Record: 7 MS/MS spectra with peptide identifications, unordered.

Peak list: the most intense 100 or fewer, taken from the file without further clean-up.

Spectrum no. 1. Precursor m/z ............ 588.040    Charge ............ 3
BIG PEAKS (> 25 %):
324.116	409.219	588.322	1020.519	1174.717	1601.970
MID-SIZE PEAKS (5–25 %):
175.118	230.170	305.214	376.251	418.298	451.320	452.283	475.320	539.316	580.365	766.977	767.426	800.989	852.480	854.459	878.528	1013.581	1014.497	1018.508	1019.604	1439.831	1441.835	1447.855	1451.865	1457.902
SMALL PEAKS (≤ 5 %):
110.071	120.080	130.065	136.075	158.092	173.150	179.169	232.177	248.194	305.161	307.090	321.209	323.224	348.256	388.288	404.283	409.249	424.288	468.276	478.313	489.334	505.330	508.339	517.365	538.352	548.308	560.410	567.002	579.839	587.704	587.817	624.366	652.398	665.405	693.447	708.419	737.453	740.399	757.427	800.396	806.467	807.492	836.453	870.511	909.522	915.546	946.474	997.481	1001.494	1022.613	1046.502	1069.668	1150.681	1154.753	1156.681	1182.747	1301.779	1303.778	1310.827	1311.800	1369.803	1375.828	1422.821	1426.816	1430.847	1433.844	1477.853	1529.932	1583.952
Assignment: (+304.21)-FK(+304.21)ANLEK(+304.21) [probable, 90%]
Fragment ions: 120.080 Imm-F, 305.214 cleaved tag, 424.288 a1, 451.320 y1, 452.283 b1, 478.313 b3^2, 580.365 y2, 693.447 y3, 807.492 y4, 878.528 y5, 1069.668 b4, 1154.753 a5, 1182.747 b5, 1310.827 y6, 1311.800 b6

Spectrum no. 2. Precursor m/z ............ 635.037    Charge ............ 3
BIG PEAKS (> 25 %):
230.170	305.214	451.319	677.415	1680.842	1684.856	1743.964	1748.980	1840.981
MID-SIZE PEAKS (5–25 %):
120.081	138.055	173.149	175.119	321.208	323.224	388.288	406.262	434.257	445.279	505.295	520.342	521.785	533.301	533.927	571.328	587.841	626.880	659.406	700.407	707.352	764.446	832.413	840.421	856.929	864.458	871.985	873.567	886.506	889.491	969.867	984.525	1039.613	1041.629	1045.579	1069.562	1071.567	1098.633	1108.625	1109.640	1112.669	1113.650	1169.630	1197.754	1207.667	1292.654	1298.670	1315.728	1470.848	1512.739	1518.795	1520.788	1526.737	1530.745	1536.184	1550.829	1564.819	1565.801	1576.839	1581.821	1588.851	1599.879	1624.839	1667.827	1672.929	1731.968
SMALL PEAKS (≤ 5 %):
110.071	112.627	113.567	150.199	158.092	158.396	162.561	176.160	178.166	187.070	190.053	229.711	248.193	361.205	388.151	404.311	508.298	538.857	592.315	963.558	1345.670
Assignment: (+304.21)-EASDK(+304.21)SPEK(+304.21) [probable, 90%]
Fragment ions: 305.214 cleaved tag, 406.262 a1, 434.257 b1, 451.319 y1, 505.295 b2, 659.406 y3-18, 677.415 y3, 707.352 b4, 764.446 y4

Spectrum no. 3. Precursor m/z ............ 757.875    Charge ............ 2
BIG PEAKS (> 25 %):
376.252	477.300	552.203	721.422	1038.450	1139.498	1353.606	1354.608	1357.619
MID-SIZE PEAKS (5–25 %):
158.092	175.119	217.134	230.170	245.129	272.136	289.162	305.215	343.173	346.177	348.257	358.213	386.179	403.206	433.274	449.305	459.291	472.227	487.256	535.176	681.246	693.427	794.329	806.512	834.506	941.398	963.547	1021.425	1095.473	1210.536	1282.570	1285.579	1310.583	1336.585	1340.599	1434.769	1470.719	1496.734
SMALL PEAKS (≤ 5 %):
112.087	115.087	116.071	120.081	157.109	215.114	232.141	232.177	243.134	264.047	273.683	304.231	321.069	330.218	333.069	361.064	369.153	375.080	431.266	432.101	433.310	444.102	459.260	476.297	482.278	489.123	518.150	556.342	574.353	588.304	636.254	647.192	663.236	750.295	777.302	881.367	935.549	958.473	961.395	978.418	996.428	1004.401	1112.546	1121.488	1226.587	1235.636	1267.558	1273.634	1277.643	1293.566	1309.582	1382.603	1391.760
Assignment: [+304.2071]-ATPFIEC[+45.9877]NGGR [probable, 90%]
Fragment ions: 112.087 Imm-R-17, 120.081 Imm-F, 157.109 y1-18, 158.092 y1-17, 175.119 y1, 215.114 y2-17, 217.134 int PF-28, 232.141 y2, 243.134 int IE, 245.129 int PF, 264.047 int C[+45.9877]N, 272.136 y3-17, 289.162 y3, 305.215 cleaved tag, 321.069 int C[+45.9877]NG, 346.177 int TPF, 348.257 a1, 358.213 int PFI, 376.252 b1, 386.179 y4-17, 403.206 y4, 449.305 a2, 459.260 int TPFI, 459.291 b2-18, 477.300 b2, 487.256 int PFIE, 535.176 y5-17, 552.203 y5, 556.342 b3-18, 574.353 b3, 636.254 int PFIEC[+45.9877], 663.236 y6-18, 681.246 y6, 693.427 a4, 721.422 b4, 750.295 int PFIEC[+45.9877]N, 777.302 y7-17, 794.329 y7, 806.512 a5, 834.506 b5, 935.549 a6, 941.398 y8, 963.547 b6, 1021.425 y9-17, 1038.450 y9, 1112.546 b7, 1121.488 y10-18, 1139.498 y10, 1226.587 b8

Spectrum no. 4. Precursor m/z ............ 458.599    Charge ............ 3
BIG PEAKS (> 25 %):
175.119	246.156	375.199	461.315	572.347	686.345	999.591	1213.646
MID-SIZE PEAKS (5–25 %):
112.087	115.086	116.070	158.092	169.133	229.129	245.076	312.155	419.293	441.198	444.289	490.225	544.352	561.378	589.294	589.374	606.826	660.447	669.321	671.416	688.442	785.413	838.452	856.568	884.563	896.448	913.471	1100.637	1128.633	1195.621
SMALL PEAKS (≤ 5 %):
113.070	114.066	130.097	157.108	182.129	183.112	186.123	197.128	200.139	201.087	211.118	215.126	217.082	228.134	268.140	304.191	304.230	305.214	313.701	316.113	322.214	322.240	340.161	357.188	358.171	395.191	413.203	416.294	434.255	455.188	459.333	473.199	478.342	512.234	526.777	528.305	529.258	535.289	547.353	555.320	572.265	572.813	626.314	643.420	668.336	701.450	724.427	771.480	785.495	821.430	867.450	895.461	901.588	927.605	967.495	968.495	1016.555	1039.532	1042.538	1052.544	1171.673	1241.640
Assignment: (+304.21)-RQVPVDEAR [confident, 99%]
Fragment ions: 112.087 Imm-R-17, 157.108 y1-18, 158.092 y1-17, 169.133 int VP-28, 175.119 y1, 197.128 int VP, 200.139 int QV-28, 201.087 int EA, 217.082 int DE-28, 228.134 int QV, 229.129 y2-17, 245.076 int DE, 246.156 y2, 305.214 cleaved tag, 312.155 int PVD, 316.113 int DEA, 357.188 y3-18, 358.171 y3-17, 375.199 y3, 441.198 int PVDE, 461.315 b1, 473.199 y4-17, 490.225 y4, 512.234 int PVDEA, 561.378 a2, 572.265 y5-17, 572.347 b2-17, 589.294 y5, 589.374 b2, 660.447 a3, 668.336 y6-18, 669.321 y6-17, 671.416 b3-17, 686.345 y6, 688.442 b3, 785.413 y7, 785.495 b4, 856.568 a5, 884.563 b5, 895.461 y8-18, 896.448 y8-17, 913.471 y8, 999.591 b6, 1100.637 a7, 1128.633 b7

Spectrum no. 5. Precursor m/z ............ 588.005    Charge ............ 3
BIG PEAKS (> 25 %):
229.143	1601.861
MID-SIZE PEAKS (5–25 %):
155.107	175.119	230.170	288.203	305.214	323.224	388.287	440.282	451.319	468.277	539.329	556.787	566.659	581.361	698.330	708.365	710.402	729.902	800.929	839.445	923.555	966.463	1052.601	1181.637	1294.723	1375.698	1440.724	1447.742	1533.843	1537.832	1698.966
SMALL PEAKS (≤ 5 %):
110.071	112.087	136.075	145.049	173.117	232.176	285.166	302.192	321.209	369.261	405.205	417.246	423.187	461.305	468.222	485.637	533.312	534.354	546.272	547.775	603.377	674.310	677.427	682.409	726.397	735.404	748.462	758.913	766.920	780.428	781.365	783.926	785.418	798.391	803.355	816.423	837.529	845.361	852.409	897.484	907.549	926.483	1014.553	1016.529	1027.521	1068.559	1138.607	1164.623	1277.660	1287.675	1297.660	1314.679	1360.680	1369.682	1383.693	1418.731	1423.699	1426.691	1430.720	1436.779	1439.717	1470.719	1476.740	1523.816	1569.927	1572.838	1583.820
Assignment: (+304.21)-YIEESAASK(+304.21)R [confident, 99%]
Fragment ions: 112.087 Imm-R-17, 136.075 Imm-Y, 175.119 y1, 305.214 cleaved tag, 440.282 a1, 468.277 b1, 581.361 b2, 677.427 y3-17, 682.409 a3, 710.402 b3, 748.462 y4-17, 839.445 b4, 923.555 y6, 926.483 b5, 1052.601 y7, 1068.559 b7, 1164.623 y8-17, 1181.637 y8, 1294.723 y9

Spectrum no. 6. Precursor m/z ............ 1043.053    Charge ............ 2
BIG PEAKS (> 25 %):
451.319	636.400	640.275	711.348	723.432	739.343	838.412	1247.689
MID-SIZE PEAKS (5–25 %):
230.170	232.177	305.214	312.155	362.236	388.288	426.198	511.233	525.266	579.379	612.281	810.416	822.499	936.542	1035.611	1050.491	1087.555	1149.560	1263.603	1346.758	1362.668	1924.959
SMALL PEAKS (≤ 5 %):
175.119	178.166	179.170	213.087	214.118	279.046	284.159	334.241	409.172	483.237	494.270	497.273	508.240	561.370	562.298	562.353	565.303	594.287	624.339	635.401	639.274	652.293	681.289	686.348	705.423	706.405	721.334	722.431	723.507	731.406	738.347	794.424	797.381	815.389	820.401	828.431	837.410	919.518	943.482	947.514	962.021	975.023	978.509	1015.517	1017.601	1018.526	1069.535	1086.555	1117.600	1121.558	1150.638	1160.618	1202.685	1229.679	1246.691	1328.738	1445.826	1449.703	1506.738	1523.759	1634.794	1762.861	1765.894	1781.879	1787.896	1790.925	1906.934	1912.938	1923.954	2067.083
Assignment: [+304.2071]-GC[+45.9877]EVVPDVNVSGQK[+304.2071] [probable, 90%]
Fragment ions: 213.087 int PD, 214.118 int VN, 279.046 int C[+45.9877]E, 305.214 cleaved tag, 312.155 int VPD, 334.241 a1, 362.236 b1, 426.198 int PDVN, 451.319 y1, 483.237 a2, 511.233 b2, 525.266 int PDVNV, 561.370 y2-18, 562.353 y2-17, 579.379 y2, 612.281 a3, 636.400 y3, 640.275 b3, 705.423 y4-18, 706.405 y4-17, 711.348 a4, 721.334 b4-18, 723.432 y4, 739.343 b4, 810.416 a5, 820.401 b5-18, 822.499 y5, 838.412 b5, 919.518 y6-17, 936.542 y6, 1017.601 y7-18, 1035.611 y7, 1050.491 b7, 1121.558 a8, 1149.560 b8, 1150.638 y8, 1229.679 y9-18, 1247.689 y9, 1263.603 b9, 1328.738 y10-18, 1346.758 y10, 1362.668 b10, 1445.826 y11, 1449.703 b11, 1634.794 b13

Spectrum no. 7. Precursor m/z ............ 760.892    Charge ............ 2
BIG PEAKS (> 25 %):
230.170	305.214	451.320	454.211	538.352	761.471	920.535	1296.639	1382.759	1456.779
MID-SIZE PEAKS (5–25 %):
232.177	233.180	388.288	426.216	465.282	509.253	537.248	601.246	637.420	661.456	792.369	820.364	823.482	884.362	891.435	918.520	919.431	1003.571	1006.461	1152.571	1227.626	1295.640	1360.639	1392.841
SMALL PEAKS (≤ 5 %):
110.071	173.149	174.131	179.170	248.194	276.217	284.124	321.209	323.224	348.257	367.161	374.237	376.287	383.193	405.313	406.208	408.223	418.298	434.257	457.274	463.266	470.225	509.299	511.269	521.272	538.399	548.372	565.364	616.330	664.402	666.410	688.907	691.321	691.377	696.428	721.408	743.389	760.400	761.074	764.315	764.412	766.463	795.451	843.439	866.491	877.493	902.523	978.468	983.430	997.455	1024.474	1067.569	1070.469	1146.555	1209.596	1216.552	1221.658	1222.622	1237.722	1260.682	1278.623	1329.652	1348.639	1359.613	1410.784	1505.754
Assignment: [+304.2071]-C[+45.9877]M[+15.9949]PGEVSK[+304.2071] [probable, 90%]
Fragment ions: 284.124 int PGE, 305.214 cleaved tag, 383.193 int PGEV, 426.216 a1, 451.320 y1, 454.211 b1, 470.225 int PGEVS, 537.248 b2-64, 538.352 y2, 601.246 b2, 637.420 y3, 691.321 b4-64, 766.463 y4, 820.364 b5-64, 823.482 y5, 884.362 b5, 902.523 y6-18, 919.431 b6-64, 920.535 y6, 983.430 b6, 1003.571 y7-64, 1006.461 b7-64, 1067.569 y7, 1070.469 b7

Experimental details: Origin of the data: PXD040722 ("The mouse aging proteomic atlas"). Biological source: Mus musculus. The peptides result from digestion with trypsin. Acquisition instrument: Orbitrap Fusion Lumos.